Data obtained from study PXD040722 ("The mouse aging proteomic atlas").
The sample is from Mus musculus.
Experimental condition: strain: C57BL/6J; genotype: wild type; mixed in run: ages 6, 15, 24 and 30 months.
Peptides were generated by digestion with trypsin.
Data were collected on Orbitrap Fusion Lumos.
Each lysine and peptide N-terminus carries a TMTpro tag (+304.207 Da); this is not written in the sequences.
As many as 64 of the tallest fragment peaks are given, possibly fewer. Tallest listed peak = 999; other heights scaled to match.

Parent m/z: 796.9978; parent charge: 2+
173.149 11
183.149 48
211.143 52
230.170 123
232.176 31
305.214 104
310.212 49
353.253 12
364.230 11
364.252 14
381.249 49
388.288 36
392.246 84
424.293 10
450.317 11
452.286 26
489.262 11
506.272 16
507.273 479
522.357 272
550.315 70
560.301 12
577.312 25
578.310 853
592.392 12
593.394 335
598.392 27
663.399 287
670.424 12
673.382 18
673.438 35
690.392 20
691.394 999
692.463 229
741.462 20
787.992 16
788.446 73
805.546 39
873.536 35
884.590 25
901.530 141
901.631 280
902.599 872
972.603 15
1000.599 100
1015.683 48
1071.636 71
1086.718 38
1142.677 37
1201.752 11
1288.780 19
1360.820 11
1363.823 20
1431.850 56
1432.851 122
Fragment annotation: y2 +AK 522.357 | y3 +A 593.394 | y4 +V 692.463 | y5 +I 805.546 | y6 +P 902.599 | y7 +I 1015.683 | y8 +A 1086.718 | y9 +D 1201.752 | b1 +S 392.246 | b2 +D 507.273 | b3 +A 578.310 | b4 +I 691.394 | b5 +P 788.446 | b6 +I 901.530 | b7 +V 1000.599 | b8 +A 1071.636 | b9 +A 1142.677 | b2-H2O 489.262 | b3-H2O 560.301 | b4-H2O 673.382 | a1 364.252 | a3 550.315 | a4 663.399 | a6 873.536 | a7 972.603 | precursor-H2O++ 787.992 | int IP-CO 183.149 | int IP 211.143 | int PIV 310.212 | int PIVA 381.249 | int PIVAA 452.286 | cleaved tag 305.214
Assignment: SDAIPIVAAK - very high
Error: +1.0 ppm
Share of listed intensity explained: 85%
Bond coverage: 9 of 9